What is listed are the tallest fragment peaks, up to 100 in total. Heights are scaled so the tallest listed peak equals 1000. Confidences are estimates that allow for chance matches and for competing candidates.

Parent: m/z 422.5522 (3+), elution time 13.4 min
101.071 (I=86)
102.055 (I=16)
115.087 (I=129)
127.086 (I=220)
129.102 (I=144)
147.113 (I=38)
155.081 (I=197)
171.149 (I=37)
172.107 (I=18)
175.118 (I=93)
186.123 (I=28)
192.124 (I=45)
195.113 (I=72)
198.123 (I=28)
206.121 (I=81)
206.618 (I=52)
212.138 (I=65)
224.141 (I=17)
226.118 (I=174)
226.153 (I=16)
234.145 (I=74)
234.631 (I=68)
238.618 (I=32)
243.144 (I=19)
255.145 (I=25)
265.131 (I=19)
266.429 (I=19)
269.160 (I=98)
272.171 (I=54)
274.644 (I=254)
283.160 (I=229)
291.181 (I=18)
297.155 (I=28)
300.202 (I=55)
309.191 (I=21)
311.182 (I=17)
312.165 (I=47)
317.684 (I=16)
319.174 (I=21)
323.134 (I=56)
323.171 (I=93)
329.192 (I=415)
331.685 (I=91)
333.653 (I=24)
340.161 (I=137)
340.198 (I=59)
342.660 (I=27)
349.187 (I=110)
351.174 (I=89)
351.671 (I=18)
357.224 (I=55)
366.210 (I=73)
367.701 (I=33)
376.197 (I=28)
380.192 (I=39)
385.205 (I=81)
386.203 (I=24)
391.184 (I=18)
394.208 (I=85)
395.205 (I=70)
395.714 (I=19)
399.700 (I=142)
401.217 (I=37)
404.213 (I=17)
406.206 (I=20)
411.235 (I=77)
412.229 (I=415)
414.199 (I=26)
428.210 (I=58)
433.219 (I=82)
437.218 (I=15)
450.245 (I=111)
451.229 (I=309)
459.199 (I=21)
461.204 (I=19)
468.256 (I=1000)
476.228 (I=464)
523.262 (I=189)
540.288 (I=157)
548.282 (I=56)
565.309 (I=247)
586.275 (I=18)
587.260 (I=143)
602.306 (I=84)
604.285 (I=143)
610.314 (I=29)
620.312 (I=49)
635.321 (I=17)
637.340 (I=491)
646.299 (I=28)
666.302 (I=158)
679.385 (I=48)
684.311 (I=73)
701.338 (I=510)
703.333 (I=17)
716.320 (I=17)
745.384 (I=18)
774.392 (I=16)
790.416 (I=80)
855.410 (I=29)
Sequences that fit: {"KGPQGPPQM[Oxidation]GPR": "99%"}
PTMs: oxidation on M9 | Chemical formula: C53H88N18O16S | Intensity explained: 76% | Bonds covered: 9 of 11 | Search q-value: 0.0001 | From protein: Photosystem I reaction center subunit VI, chloroplastic (AXG93_1838s1400, A0A176WF41) | Organism: Marchantia polymorpha | Order not shown by the fragments: K1-G2, P3-Q4
Labelled peaks: immonium Q 101.071; internal GP-CO 127.086; internal GP 155.081; y1 175.118; b2 186.123; internal PP 195.113; b4 2+ 206.121; y4-CH4SO 2+ 206.618; b5-NH3 2+ 226.118; b5 2+ 234.631; y4 2+ 238.618; y2-NH3 255.145; y2 272.171; b6-NH3 2+ 274.644; b6 2+ 283.160; y3-H2O 311.182; y3-NH3 312.165; y6-CH4SO 2+ 319.174; b7-NH3 2+ 323.171; y3 329.192; b7 2+ 331.685; internal GPQG 340.161; y6-NH3 2+ 342.660; y6 2+ 351.174; y7-CH4SO 2+ 367.701; internal PQGP 380.192; y7-NH3 2+ 391.184; b4-NH3 394.208; b8 2+ 395.714; y7 2+ 399.700; p-CH4SO 3+ 401.217; b4 411.235; y4-CH4SO 412.229; y8 2+ 428.210; b5-H2O 450.245; b5-NH3 451.229; y4-NH3 459.199; b5 468.256; y4 476.228; y5-CH4SO 540.288; b6-NH3 548.282; b6 565.309; y5-NH3 587.260; y5 604.285; y6-CH4SO 637.340; y6-NH3 684.311; y6 701.338; b8 790.416; y8 855.410

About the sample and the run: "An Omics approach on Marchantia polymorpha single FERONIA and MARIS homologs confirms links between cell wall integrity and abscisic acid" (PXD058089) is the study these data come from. The sample under study is from Marchantia polymorpha. The protease used was trypsin. Peptides were fragmented with HCD and the spectra were recorded on Q Exactive Plus.